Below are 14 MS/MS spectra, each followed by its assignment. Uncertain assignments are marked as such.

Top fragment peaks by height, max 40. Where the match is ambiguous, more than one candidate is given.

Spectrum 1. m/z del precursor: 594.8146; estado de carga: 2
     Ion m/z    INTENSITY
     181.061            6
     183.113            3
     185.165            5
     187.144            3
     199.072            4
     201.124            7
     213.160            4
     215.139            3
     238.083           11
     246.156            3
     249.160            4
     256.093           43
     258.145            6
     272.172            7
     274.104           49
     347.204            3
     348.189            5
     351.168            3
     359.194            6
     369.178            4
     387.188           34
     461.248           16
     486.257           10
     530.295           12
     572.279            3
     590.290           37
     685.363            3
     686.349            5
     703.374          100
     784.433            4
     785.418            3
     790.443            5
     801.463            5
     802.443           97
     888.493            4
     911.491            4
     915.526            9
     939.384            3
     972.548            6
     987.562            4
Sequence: (+42.01)-SSGLVLENTAR
Estimated confidence: secure
Intensity explained: 86%
Neutral mass: 1187.615 Da
Annotation:
246.156 → y2
347.204 → y3
461.248 → y4
590.290 → y5
703.374 → y6
802.443 → y7
915.526 → y8
972.548 → y9
530.295 → y10^2
274.104 → b3
387.188 → b4
486.257 → b5
572.279 → y5-H2O
685.363 → y6-H2O
686.349 → y6-NH3
784.433 → y7-H2O
785.418 → y7-NH3
199.072 → b2-H2O
256.093 → b3-H2O
369.178 → b4-H2O
359.194 → a4
185.165 → internal-LV-CO
213.160 → internal-LV
258.145 → internal-SGL

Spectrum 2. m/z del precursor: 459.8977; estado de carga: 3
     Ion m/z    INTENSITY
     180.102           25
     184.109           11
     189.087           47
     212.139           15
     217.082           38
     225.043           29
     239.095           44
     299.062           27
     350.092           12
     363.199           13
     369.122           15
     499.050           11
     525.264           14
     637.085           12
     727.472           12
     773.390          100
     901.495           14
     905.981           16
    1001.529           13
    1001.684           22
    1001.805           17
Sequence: SELM(+15.99)KPNAQSTR
Estimated confidence: probable
Intensity explained: 42%
Neutral mass: 1376.671 Da
Annotation:
363.199 → y3
773.390 → y7
901.495 → y8
217.082 → b2
189.087 → a2

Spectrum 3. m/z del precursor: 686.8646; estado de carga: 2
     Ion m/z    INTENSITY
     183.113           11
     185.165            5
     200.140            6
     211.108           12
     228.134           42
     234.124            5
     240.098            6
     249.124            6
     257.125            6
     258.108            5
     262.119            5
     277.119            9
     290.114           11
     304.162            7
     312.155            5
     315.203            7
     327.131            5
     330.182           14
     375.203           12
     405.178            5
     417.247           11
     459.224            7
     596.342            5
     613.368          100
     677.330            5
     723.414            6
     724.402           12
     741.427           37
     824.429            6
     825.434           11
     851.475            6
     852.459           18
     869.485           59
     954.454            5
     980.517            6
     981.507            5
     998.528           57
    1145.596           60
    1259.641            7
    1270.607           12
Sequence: LNFEQQPVLER
Estimated confidence: secure
Intensity explained: 83%
Neutral mass: 1371.715 Da
Annotation:
304.162 → y2
417.247 → y3
613.368 → y5
741.427 → y6
869.485 → y7
998.528 → y8
1145.596 → y9
1259.641 → y10
228.134 → b2
375.203 → b3
596.342 → y5-NH3
723.414 → y6-H2O
724.402 → y6-NH3
851.475 → y7-H2O
852.459 → y7-NH3
980.517 → y8-H2O
981.507 → y8-NH3
211.108 → b2-NH3
200.140 → a2
234.124 → internal-NF-CO
240.098 → internal-EQ-H2O
249.124 → internal-FE-CO
257.125 → internal-QQ
258.108 → internal-EQ
262.119 → internal-NF
277.119 → internal-FE
405.178 → internal-FEQ

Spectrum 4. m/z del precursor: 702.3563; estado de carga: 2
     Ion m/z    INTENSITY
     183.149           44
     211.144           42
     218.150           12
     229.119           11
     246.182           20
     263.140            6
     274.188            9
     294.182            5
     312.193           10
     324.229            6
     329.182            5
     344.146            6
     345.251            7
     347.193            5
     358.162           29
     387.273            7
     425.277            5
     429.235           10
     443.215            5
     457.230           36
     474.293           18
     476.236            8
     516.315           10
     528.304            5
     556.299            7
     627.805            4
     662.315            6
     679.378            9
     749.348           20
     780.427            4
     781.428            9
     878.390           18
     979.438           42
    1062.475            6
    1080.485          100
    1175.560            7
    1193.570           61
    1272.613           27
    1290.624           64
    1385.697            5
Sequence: LPLTTESWEEAK
Estimated confidence: secure
Intensity explained: 69%
Neutral mass: 1402.698 Da
Annotation:
218.150 → y2
347.193 → y3
476.236 → y4
662.315 → y5
749.348 → y6
878.390 → y7
979.438 → y8
1080.485 → y9
1193.570 → y10
1290.624 → y11
211.144 → b2
324.229 → b3
425.277 → b4
329.182 → y3-H2O
1062.475 → y9-H2O
1175.560 → y10-H2O
1272.613 → y11-H2O
183.149 → a2
294.182 → internal-PLT-H2O
312.193 → internal-PLT

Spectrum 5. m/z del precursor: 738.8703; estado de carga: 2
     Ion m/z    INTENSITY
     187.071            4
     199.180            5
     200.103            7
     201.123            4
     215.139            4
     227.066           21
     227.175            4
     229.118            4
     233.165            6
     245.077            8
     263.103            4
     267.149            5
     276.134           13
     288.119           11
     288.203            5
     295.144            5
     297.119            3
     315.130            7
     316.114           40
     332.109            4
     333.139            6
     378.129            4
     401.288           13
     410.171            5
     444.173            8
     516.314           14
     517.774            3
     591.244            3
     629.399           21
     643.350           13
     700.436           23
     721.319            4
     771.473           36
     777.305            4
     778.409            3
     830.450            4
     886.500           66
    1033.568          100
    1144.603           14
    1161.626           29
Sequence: (+42.01)-SDAQFDAALDLLR
Estimated confidence: secure
Intensity explained: 87%
Neutral mass: 1475.726 Da
Annotation:
288.203 → y2
401.288 → y3
516.314 → y4
629.399 → y5
700.436 → y6
771.473 → y7
886.500 → y8
1033.568 → y9
1161.626 → y10
245.077 → b2
316.114 → b3
444.173 → b4
591.244 → b5
777.305 → b7
1144.603 → y10-NH3
227.066 → b2-H2O
288.119 → a3
187.071 → internal-DA
199.180 → internal-LL-CO
200.103 → internal-AQ
201.123 → internal-LD-CO
227.175 → internal-LL
229.118 → internal-LD
263.103 → internal-FD
276.134 → internal-QF
315.130 → internal-DAQ

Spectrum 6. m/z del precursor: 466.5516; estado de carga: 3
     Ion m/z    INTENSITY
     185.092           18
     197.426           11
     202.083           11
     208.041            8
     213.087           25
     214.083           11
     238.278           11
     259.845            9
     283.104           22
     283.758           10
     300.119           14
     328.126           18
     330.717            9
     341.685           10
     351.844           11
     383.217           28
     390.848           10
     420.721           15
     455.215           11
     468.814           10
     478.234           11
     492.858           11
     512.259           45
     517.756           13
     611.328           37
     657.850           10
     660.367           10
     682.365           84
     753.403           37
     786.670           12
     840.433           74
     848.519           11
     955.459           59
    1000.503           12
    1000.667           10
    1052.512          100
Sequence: SGSNPDSAAVEHAR
Estimated confidence: secure
Intensity explained: 76%
Neutral mass: 1396.633 Da
Annotation:
383.217 → y3
512.259 → y4
611.328 → y5
682.365 → y6
341.685 → y6^2
753.403 → y7
840.433 → y8
420.721 → y8^2
955.459 → y9
478.234 → y9^2
1052.512 → y10
517.756 → y10-H2O^2
214.083 → b3-H2O
328.126 → b4-H2O
185.092 → internal-PD-CO
202.083 → internal-SN
213.087 → internal-PD
300.119 → internal-PDS

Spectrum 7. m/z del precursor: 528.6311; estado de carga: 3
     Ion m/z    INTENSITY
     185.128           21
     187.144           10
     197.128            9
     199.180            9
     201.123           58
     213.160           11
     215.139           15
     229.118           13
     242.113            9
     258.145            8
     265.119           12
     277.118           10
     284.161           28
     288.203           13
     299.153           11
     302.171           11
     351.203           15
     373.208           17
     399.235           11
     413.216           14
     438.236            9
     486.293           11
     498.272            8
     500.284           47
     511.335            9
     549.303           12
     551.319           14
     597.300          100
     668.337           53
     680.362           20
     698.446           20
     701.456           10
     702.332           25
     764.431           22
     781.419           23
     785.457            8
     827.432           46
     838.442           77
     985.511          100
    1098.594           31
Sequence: IASTLIFGLAPSHEK
Estimated confidence: secure
Intensity explained: 59%
Neutral mass: 1582.871 Da
Annotation:
413.216 → y3
597.300 → y5
299.153 → y5^2
668.337 → y6
781.419 → y7
838.442 → y8
985.511 → y9
1098.594 → y10
185.128 → b2
373.208 → b4
486.293 → b5
258.145 → y2-H2O
242.113 → y4-NH3^2
785.457 → b8-H2O
187.144 → internal-TL-CO
197.128 → internal-TL-H2O
215.139 → internal-TL
284.161 → internal-STL-H2O
302.171 → internal-STL

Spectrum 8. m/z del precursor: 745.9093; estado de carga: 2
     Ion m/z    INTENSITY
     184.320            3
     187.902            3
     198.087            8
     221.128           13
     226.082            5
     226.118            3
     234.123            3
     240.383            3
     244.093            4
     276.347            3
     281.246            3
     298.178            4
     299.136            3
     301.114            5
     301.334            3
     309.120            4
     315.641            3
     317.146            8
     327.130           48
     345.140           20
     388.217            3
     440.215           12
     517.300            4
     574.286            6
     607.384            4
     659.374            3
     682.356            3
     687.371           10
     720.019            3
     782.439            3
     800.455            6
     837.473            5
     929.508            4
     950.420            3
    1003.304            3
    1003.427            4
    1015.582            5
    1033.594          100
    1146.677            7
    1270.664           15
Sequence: (+42.01)-SNTLPVTEFLLSK
Estimated confidence: probable
Intensity explained: 69%
Neutral mass: 1489.804 Da
Annotation:
607.384 → y5
837.473 → y7
1033.594 → y9
517.300 → y9^2
1146.677 → y10
244.093 → b2
345.140 → b3
1015.582 → y9-H2O
226.082 → b2-H2O
327.130 → b3-H2O
440.215 → b4-H2O
317.146 → a3
298.178 → internal-PVT
574.286 → internal-PVTEF
687.371 → internal-PVTEFL

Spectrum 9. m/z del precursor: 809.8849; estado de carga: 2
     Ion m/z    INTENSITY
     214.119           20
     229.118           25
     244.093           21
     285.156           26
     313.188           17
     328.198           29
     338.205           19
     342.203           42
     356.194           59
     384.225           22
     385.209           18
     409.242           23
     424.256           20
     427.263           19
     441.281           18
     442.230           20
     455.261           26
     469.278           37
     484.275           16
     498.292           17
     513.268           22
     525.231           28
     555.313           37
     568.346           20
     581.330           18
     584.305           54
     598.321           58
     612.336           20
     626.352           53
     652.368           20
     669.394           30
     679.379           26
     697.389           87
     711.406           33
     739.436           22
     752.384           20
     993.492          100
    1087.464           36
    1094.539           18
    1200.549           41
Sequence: (-17.03)-QAVNETPGSPMFVMK
Estimated confidence: uncertain
Neutral mass: 1617.755 Da
Annotation:
752.384 → y6
993.492 → y9
1094.539 → y10
525.231 → b5

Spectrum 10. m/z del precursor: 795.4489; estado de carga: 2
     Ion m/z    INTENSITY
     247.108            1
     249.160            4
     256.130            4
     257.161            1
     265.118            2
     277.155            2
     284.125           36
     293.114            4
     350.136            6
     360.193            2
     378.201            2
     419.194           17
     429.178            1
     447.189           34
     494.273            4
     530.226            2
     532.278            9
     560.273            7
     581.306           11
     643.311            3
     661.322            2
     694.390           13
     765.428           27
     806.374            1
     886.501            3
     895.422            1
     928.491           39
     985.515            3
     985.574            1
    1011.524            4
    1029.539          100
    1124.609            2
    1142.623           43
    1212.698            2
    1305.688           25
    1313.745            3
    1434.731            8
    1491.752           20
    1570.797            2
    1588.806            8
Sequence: YLTGGLVNLADNLVK
Estimated confidence: probable
Intensity explained: 4%
Neutral mass: 1588.883 Da
Annotation:
886.501 → y8
985.574 → y9
1212.698 → y12
1313.745 → y13
277.155 → b2
378.201 → b3
360.193 → b3-H2O
249.160 → a2

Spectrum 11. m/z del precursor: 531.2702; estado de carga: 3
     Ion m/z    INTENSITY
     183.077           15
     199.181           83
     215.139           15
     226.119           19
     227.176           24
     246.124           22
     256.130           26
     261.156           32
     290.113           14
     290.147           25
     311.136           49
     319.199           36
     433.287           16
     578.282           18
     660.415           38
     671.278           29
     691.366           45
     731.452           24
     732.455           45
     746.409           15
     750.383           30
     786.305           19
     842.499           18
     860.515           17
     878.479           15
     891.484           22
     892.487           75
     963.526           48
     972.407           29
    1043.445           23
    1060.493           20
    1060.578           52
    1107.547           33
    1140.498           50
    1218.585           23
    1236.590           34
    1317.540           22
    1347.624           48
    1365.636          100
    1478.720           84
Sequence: LLEENDKFNEVNK
Estimated confidence: secure
Intensity explained: 37%
Neutral mass: 1590.789 Da
Annotation:
261.156 → y2
750.383 → y6
878.479 → y7
1107.547 → y9
1236.590 → y10
1365.636 → y11
1478.720 → y12
227.176 → b2
1218.585 → y10-H2O
1347.624 → y11-H2O
199.181 → a2

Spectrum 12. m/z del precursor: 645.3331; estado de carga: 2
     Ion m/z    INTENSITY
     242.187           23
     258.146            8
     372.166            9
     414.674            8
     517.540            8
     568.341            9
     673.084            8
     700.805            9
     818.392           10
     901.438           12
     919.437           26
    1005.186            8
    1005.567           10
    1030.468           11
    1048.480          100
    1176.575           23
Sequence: LKETDEANIEK
Estimated confidence: secure
Intensity explained: 71%
Neutral mass: 1288.652 Da
Annotation:
818.392 → y7
919.437 → y8
1048.480 → y9
1176.575 → y10
242.187 → b2
258.146 → y2-H2O
1030.468 → y9-H2O

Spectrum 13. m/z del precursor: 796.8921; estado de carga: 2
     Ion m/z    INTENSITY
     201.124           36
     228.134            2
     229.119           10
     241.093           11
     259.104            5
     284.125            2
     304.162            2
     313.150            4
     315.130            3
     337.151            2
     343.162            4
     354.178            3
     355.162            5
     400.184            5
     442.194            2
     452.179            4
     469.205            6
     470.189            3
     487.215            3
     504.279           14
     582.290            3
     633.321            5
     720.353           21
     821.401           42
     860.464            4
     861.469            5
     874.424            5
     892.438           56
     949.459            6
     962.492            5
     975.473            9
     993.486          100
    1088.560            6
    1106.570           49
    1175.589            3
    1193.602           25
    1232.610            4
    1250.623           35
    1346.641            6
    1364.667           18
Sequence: DINGSLTATSESLER
Estimated confidence: secure
Intensity explained: 90%
Neutral mass: 1591.770 Da
Annotation:
304.162 → y2
504.279 → y4
633.321 → y5
720.353 → y6
821.401 → y7
892.438 → y8
993.486 → y9
1106.570 → y10
1193.602 → y11
1250.623 → y12
1364.667 → y13
229.119 → b2
343.162 → b3
400.184 → b4
487.215 → b5
874.424 → y8-H2O
975.473 → y9-H2O
1088.560 → y10-H2O
1175.589 → y11-H2O
1232.610 → y12-H2O
469.205 → b5-H2O
470.189 → b5-NH3
582.290 → b6-H2O
201.124 → a2
228.134 → internal-IN
241.093 → internal-NGS-H2O
259.104 → internal-NGS

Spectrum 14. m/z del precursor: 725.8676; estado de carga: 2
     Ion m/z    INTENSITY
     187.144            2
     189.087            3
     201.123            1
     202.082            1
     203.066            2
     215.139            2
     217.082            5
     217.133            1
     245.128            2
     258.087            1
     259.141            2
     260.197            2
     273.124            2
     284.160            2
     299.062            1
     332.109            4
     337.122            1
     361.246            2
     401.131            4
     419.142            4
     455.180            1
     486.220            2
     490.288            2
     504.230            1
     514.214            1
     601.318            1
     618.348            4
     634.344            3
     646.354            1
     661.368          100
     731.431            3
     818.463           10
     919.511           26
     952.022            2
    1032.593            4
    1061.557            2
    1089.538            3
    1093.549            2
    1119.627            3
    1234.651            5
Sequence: TDDSLTSIQETIK
Estimated confidence: secure
Intensity explained: 38%
Neutral mass: 1449.721 Da
Annotation:
260.197 → y2
361.246 → y3
490.288 → y4
618.348 → y5
731.431 → y6
818.463 → y7
919.511 → y8
1032.593 → y9
1119.627 → y10
1234.651 → y11
217.082 → b2
332.109 → b3
419.142 → b4
601.318 → y5-NH3
401.131 → b4-H2O
514.214 → b5-H2O
189.087 → a2

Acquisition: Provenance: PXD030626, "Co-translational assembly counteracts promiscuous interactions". Material from Saccharomyces cerevisiae was analysed. Digest: trypsin. The data come from Orbitrap Fusion Lumos. Fragment m/z values are singly charged equivalents where a charge could be assigned, and as recorded otherwise.